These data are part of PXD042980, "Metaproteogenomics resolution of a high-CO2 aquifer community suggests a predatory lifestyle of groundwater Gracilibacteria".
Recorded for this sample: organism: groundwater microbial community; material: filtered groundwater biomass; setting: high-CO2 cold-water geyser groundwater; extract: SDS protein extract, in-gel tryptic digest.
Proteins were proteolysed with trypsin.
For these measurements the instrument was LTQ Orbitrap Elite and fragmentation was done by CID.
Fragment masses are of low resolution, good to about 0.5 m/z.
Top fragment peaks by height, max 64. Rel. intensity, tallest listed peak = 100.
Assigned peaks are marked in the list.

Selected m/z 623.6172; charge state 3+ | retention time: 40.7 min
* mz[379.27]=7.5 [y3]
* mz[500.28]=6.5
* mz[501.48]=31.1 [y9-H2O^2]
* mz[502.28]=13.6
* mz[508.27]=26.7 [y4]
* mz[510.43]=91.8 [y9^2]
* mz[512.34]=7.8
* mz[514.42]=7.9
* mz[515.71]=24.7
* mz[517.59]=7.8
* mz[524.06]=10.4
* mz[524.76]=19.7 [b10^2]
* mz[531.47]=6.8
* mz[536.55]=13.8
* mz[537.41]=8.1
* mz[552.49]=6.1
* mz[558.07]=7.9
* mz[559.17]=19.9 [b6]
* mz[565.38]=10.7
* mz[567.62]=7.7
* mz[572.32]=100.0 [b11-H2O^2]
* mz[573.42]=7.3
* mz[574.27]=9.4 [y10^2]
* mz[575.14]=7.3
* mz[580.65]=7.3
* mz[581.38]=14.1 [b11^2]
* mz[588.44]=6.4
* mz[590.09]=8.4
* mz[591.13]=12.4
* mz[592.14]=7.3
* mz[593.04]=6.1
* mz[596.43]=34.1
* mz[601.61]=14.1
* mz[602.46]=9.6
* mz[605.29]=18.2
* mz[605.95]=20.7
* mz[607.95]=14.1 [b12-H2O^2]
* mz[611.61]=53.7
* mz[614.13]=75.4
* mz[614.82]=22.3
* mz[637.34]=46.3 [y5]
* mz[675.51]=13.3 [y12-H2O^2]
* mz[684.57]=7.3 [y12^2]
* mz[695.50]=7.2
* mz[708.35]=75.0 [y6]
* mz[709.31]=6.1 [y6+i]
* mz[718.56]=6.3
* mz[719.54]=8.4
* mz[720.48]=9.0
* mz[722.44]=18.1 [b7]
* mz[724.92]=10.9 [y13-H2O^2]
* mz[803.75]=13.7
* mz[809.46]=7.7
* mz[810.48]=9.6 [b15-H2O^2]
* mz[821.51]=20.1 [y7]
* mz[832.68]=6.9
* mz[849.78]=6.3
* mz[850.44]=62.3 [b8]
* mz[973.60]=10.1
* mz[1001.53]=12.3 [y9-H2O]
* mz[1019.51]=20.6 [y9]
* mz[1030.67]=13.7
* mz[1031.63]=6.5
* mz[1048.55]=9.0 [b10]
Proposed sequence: M(+15.99)PSAVGYQPTLAEEM(+15.99)GR 90%
Mods: oxidation on M1 and oxidation on M15
Molecular formula: C78H125N21O28S2
Monoisotopic mass: 1867.8444 Da
Precursor mass error: -7.8 ppm
Share of listed intensity explained: 54%
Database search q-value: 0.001
Precursor neutral mass: 1867.830 Da
Residues whose order the peaks leave open: M1-V5, P9-T10, M15-R17